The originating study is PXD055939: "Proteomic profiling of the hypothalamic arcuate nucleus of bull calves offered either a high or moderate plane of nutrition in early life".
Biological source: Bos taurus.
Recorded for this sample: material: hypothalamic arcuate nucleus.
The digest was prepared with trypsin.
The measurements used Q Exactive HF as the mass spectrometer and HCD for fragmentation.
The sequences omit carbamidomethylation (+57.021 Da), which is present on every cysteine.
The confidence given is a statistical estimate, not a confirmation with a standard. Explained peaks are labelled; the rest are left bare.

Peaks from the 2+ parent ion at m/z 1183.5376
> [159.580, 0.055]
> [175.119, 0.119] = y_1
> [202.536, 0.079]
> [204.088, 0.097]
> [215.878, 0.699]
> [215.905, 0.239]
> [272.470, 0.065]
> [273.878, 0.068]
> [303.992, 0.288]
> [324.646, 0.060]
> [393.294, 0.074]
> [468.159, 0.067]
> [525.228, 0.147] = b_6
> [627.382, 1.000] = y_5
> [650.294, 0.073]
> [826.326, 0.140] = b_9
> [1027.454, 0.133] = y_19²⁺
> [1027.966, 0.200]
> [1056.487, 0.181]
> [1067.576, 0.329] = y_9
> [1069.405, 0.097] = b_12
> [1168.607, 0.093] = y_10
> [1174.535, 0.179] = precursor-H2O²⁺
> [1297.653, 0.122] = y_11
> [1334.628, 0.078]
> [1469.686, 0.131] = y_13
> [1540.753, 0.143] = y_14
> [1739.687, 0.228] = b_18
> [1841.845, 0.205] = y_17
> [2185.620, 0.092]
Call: GPTGPDGEDAGDETPDLDPELLR (confidence 90%)
Calculated mass: 2365.0557 Da; Error: +2.1 ppm; Matched intensity: 56%; Bonds covered: 9 of 22; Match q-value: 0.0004; Source protein: Proprotein convertase subtilisin/kexin type 1 inhibitor (PCSK1N, F6Q794); Location: 218-240; Protein's organism: Bos taurus; Measured neutral mass: 2365.061 Da